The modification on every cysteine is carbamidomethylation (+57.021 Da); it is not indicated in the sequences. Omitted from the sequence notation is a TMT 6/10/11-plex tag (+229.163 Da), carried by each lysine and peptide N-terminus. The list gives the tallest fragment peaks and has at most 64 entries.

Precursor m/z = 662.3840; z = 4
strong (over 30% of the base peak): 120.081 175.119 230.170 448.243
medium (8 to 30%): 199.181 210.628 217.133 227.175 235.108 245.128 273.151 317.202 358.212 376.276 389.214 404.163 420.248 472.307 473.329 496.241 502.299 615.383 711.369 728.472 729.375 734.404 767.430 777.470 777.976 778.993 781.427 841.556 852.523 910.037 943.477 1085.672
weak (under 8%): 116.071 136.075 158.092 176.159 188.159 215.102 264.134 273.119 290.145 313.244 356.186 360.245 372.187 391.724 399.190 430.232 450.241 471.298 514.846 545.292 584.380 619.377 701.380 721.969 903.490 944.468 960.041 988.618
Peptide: SMPPSVDFNKPFLIIIVDR (confidence 99%)
PTMs: only the fixed ones | Chemical formula: C118[13C]8H202N26[15N]2O31S | Intensity explained: 82% | Specificity: one end was not made by the enzyme
Peak labels:
y1 175.12
y2 290.15
y3 389.21
y4 502.30
y5 615.38
y6 728.47
y7 841.56
y8 988.62
y9 1085.67
y10²⁺ 721.97
y11²⁺ 778.99
y12²⁺ 852.52
y13²⁺ 910.04
b1 317.20
b2 448.24
b3 545.29
b5 729.38
b7 943.48
b10²⁺ 781.43
b12²⁺ 903.49
y1-NH3 158.09
y2-NH3 273.12
y3-NH3 372.19
b2-H2O 430.23
b5-H2O 711.37
a2 420.25
LI-CO internal 199.18
VD internal 215.10
PF-CO internal 217.13
LI internal 227.18
PF internal 245.13
PFL internal 358.21
PSVD internal 399.19
PFLI internal 471.30
NK internal 472.31
PPSVD internal 496.24
PFLII internal 584.38
FNK internal 619.38
DFNK internal 734.40
immonium F 120.08
whole tag 230.17

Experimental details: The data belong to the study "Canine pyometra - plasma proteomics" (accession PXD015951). Sample: Canis lupus familiaris. Conditions of this sample: material: blood plasma. For digestion, trypsin was used. These spectra were measured on Q Exactive Plus.